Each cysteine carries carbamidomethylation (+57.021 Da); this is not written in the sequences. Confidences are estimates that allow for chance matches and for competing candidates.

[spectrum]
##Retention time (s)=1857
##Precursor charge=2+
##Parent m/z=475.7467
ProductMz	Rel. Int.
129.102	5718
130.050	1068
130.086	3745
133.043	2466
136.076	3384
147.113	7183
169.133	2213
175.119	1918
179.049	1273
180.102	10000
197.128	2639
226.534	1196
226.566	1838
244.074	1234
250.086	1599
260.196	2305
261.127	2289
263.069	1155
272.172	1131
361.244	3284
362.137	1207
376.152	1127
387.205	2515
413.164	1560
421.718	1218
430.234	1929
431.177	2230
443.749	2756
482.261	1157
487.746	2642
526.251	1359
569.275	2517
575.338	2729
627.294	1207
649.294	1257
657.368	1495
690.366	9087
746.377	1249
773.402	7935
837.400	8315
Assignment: IM(ox)DVDTLK
Estimated confidence: near certain, 99%
Modifications: oxidation on M2 | Elemental formula: C40H71N9O15S | Mass error: -0.2 ppm | Explained intensity: 58% | Backbone bonds with an ion: 6 of 7 | From protein: L-lysine 2,3-aminomutase (ablA, A0ABX5QU99) | Taxon: Fervidobacterium changbaicum | Stretches of unproven order: V4-D5
Peaks accounted for: y6 = 690.366, y7 = 837.400, y7-CH4SO = 773.402, y1 = 147.113, y1-H2O = 129.102, y1-NH3 = 130.086, y3 = 361.244, parent-CH4SO++ = 443.749, y5 = 575.338, b2-CH4SO = 197.128, y2 = 260.196, b2 = 261.127, DVDT internal = 431.177, b5-CH4SO = 526.251, M(ox)DV internal = 362.137, b6-CH4SO = 627.294, b3 = 376.152

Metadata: The specimen is from Fervidobacterium changbaicum. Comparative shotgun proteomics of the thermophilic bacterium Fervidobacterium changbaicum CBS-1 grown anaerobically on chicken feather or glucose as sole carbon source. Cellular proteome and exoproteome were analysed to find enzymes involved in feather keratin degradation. Sample details: strain: CBS-1; genome: CP026721. Digestion was done with trypsin. The experiment used Orbitrap Exploris 480 as its mass spectrometer.